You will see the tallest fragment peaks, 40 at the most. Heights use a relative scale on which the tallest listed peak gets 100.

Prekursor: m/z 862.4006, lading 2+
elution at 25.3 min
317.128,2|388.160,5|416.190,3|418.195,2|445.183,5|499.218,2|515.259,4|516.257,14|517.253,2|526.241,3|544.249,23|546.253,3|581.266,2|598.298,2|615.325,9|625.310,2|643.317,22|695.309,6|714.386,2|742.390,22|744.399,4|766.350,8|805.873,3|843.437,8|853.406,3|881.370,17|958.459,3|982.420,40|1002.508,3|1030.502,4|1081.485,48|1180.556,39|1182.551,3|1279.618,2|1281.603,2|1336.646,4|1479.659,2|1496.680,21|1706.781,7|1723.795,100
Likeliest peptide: GGIC(+57.02)GVVVTDANYNER [very high, 99%]
Modified residues: carbamidomethylation on C4; Molecular formula: C71H114N22O26S; Theoretical neutral mass: 1722.7995 Da; Share of listed intensity explained: 90%; Backbone bonds with an ion: 10 of 15; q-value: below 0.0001; Protein: Uncharacterized protein (PDIGIT_LOCUS13697, A0A9W4XQG9); Protein's organism: Periconia digitata; Stretches of unproven order: G1-I3, Y13-R16
Labelled peaks: 317.128 -> int(C(+57.02)GV), 388.160 -> b4, 445.183 -> b5, 516.257 -> a6, 526.241 -> b6-H2O, 544.249 -> b6, 581.266 -> y4, 615.325 -> a7, 625.310 -> b7-H2O, 643.317 -> b7, 695.309 -> y5, 742.390 -> b8, 766.350 -> y6, 843.437 -> b9, 853.406 -> p-H2O 2+, 881.370 -> y7, 958.459 -> b10, 982.420 -> y8, 1081.485 -> y9, 1180.556 -> y10, 1279.618 -> y11, 1336.646 -> y12, 1479.659 -> y13-NH3, 1496.680 -> y13, 1723.795 -> p

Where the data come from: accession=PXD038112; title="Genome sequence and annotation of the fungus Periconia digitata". Sample source (organism): Periconia digitata. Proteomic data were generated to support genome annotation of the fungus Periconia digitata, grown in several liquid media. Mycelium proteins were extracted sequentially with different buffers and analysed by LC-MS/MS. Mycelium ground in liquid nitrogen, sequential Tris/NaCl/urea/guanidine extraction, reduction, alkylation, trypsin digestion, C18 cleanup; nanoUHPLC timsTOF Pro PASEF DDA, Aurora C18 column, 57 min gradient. The sample: strain: Y3 (CNCM I-4278); material: mycelium. The proteins underwent trypsin digestion. The instrument used was timsTOF Pro.